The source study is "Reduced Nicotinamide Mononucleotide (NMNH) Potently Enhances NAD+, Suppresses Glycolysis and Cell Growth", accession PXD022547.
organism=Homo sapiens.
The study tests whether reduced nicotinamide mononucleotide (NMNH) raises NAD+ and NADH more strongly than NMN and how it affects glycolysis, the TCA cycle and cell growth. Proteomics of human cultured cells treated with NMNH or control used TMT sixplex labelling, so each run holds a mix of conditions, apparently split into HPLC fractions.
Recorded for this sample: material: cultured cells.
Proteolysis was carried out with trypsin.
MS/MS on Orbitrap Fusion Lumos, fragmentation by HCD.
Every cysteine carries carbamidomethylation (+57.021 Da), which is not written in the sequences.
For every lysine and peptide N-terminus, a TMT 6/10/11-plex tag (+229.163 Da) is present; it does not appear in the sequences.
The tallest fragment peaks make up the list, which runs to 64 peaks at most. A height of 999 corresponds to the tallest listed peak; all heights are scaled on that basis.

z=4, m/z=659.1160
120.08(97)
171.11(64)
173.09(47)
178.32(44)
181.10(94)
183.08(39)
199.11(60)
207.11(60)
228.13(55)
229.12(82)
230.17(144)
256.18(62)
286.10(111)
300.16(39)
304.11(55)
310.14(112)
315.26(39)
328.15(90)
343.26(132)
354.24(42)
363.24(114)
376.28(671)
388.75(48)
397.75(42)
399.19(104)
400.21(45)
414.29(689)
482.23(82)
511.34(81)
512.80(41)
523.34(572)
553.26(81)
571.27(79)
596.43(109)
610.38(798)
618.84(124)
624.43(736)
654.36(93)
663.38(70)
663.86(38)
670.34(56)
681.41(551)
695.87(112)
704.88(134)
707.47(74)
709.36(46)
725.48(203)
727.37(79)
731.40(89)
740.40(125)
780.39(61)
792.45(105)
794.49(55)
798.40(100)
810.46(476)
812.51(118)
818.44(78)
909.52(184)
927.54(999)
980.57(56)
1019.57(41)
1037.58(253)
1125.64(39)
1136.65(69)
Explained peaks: 120.08 [immonium F], 171.11 [int. AV], 173.09 [int. AT], 181.10 [int. PT-H2O], 199.11 [int. PT], 228.13 [int. AVG], 229.12 [int. VE], 230.17 [tag ion], 286.10 [int. TSD-H2O], 300.16 [int. AVE], 304.11 [int. TSD], 310.14 [int. PTE-H2O], 315.26 [a(1)], 328.15 [int. PTE], 343.26 [b(1)], 376.28 [y(1)], 399.19 [int. PTEA], 414.29 [b(2)], 511.34 [b(3)], 523.34 [y(2)], 571.27 [int. PTEATA], 596.43 [a(4)], 610.38 [y(3)], 624.43 [b(4)], 681.41 [y(4)], 707.47 [b(5)-H2O], 725.48 [b(5)], 792.45 [y(5)-H2O], 794.49 [b(6)-H2O], 810.46 [y(5)], 812.51 [b(6)], 909.52 [y(6)], 927.54 [b(7)], 980.57 [y(7)], 1019.57 [y(8)-H2O], 1037.58 [y(8)], 1125.64 [b(9)], 1136.65 [y(9)]
Sequence: LAPITSDPTEATAVGAVEASFK (confidence 0.99)
Modifications: only the fixed ones
Elemental formula: C112[13C]8H195N25[15N]2O38
Bond coverage: 17 of 21
Protein match: Pyruvate kinase PKM (PKM, P14618)
Location: 401-422
Taxon: Homo sapiens
Observed mass: 2632.435 Da
Order not shown by the fragments: P8-T9, E10-A13